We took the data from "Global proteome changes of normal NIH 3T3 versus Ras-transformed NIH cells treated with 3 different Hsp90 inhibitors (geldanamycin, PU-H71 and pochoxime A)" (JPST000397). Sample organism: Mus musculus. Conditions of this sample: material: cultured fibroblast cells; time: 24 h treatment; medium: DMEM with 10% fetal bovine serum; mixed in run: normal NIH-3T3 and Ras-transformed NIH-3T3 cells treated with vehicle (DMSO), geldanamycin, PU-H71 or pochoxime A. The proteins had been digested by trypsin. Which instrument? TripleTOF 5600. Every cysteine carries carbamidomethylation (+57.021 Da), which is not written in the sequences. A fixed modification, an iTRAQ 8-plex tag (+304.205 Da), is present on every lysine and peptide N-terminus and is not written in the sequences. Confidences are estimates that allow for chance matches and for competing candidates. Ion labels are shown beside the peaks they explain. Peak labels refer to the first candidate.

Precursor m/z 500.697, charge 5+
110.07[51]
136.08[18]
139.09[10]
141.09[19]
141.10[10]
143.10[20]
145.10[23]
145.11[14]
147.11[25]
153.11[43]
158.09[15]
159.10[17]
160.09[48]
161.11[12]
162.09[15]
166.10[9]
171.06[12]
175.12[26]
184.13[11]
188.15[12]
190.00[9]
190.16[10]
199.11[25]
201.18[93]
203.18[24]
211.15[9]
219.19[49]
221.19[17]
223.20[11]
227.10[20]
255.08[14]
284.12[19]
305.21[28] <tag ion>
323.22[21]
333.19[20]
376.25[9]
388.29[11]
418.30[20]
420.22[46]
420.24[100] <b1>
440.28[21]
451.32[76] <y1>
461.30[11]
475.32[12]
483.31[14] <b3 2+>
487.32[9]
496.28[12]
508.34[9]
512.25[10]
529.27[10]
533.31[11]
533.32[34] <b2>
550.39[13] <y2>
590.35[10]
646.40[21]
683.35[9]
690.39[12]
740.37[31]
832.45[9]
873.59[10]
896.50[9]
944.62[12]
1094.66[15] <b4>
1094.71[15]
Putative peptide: DLKEVTPEGLQMVK
Reliability: 0.90
Modified residues: only the fixed ones
Formula: C90[13C]21H191N26[15N]3O32S
Share of listed intensity explained: 21%
Backbone bonds with an ion: 6 of 13
Taxon: Mus musculus
Measured neutral mass: 2498.449 Da
Order not shown by the fragments: V5-M12